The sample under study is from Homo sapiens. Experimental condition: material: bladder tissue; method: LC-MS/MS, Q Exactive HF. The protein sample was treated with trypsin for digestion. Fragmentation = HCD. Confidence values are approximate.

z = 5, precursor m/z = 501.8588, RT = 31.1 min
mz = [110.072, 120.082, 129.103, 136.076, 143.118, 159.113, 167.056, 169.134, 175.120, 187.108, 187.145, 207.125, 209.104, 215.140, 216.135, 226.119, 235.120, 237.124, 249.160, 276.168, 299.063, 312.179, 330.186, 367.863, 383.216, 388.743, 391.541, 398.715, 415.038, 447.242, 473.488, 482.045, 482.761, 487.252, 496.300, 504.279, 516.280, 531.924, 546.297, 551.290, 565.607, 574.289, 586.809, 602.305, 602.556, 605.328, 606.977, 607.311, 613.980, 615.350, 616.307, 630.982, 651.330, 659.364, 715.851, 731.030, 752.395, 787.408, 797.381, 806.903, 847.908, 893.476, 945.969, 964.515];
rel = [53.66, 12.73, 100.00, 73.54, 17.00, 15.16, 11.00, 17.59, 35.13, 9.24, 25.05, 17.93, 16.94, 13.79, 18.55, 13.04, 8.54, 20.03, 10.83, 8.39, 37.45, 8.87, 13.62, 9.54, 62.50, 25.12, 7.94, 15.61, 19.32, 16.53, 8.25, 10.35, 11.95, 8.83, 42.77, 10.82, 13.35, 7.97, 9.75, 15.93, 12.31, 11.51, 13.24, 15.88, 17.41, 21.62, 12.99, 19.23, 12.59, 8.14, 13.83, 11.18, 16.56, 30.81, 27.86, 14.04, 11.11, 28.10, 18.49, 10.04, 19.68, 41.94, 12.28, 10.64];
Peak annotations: 136.08 [immonium Y], 383.22 [y(3)], 110.07 [immonium H], 496.30 [y(4)], 893.48 [y(7)], 175.12 [y(1)], 659.36 [y(5)], 715.85 [y(12)++], 847.91 [y(14)++], 216.14 [int(SK)], 797.38 [y(13)++], 207.13 [int(PH-CO)], 209.10 [int(AH)], 651.33 [y(11)++], 447.24 [y(7)++], 551.29 [y(9)++], 398.72 [y(6)++], 159.11 [a(2)], 731.03 [y(19)+++], 616.31 [b(17)+++], 330.19 [y(5)++], 586.81 [y(10)++], 565.61 [y(14)+++], 945.97 [y(16)++], 482.76 [y(8)++], 630.98 [y(16)+++], 964.52 [y(8)], 482.05 [y(21)^5], 806.90 [b(15)++], 367.86 [y(9)+++], 187.11 [b(2)], 312.18 [y(2)], 487.25 [b(5)], 235.12 [int(PH)], 615.35 [b(6)], 531.92 [y(13)+++], 391.54 [y(10)+++]
Peptide: VSKGDKPVTYEEAHAPHYIAHR
Confidence in the match: 0.99
Not ruled out: none in contention
Chemical formula: C112H169N33O33
Mass error: +0.6 ppm
Matched intensity: 59%
Protein match: Small ribosomal subunit protein uS3m (MRPS24, Q96EL2)
Organism: Homo sapiens
Precursor neutral mass: 2504.258 Da
Order not shown by the fragments: G4-D5, P7-V8